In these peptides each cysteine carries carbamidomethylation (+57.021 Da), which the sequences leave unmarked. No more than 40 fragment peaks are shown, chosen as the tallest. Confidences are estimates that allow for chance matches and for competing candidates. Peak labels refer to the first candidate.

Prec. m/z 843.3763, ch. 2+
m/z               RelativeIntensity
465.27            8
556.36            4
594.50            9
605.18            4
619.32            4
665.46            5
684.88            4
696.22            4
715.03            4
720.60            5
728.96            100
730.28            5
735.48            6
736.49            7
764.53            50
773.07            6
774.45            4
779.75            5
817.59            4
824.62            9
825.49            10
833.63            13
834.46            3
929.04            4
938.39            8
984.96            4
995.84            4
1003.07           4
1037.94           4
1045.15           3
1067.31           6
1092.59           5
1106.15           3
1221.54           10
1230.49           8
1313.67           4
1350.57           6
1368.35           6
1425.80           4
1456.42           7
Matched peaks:
y4 465.27
y5 594.50
b6 619.32
y6 665.46
y12(2+) 728.96
b7-H2O 730.28
y13(2+) 764.53
y8 938.39
b10 1092.59
b11 1221.54
y10 1230.49
b12-H2O 1350.57
b13 1425.80
What it could be:
- ASAPEYESWAEFGNK, probability 99%
Observed mass: 1684.738 Da

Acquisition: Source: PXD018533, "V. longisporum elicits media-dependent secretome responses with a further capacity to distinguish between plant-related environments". Source organism: Verticillium longisporum. Experimental condition: strain: Vl43; material: culture supernatant (exoproteome); medium: simulated xylem medium; time: 4 days in test medium after 4 days pre-culture. Protein digestion was performed with trypsin. Spectra were recorded on LTQ Orbitrap Velos using CID fragmentation. Fragment tolerance: 0.5 m/z.